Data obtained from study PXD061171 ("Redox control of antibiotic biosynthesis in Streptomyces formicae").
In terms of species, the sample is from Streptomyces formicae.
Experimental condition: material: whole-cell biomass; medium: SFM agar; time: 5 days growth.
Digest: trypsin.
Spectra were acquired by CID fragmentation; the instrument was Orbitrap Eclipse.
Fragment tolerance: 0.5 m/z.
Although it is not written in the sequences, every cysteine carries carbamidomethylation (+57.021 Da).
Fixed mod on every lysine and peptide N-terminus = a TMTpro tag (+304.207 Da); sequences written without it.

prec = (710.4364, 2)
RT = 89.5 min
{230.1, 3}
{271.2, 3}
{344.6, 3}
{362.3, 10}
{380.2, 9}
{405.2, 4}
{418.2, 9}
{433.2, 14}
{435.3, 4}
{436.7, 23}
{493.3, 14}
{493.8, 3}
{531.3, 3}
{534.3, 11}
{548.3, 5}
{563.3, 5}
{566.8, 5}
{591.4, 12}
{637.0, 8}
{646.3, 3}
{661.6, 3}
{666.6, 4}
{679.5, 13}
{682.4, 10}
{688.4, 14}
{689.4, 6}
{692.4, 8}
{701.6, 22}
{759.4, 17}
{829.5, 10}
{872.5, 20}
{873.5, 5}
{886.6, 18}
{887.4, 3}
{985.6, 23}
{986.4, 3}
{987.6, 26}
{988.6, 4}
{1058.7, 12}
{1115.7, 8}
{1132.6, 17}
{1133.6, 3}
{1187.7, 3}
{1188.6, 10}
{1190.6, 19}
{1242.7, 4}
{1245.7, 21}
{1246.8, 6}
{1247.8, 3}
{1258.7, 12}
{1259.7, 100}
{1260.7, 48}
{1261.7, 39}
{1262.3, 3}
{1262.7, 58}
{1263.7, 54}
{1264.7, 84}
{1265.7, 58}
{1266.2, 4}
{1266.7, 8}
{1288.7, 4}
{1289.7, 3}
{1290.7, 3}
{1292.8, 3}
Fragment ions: y2-NH3 271.2, b1 362.3, a2 405.2, y3-NH3 418.2, b2 433.2, y3 435.3, y4-NH3 531.3, b3 534.3, y4 548.3, a4 563.3, b4 591.4, b5 688.4, b5 M+1 689.4, prec-H2O^2 701.6, b6 759.4, y7 829.5, b7 872.5, b7 M+1 873.5, y8 886.6, b8 985.6, y9 987.6, y9 M+1 988.6, y10 1058.7, b9 1132.6, b9 M+1 1133.6, b10 1245.7, b10 M+1 1246.8
Assignment: GATGPALLFLR, probability 99%
PTMs: only the fixed ones
Elemental formula: C60[13C]7H111N15[15N]2O16
Calculated monoisotopic mass: 1418.8570 Da
Mass error: +0.9 ppm
Explained intensity: 32%
Backbone bonds with an ion: 10 of 10
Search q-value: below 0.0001
Organism: Streptomyces formicae
Order taken from the database: none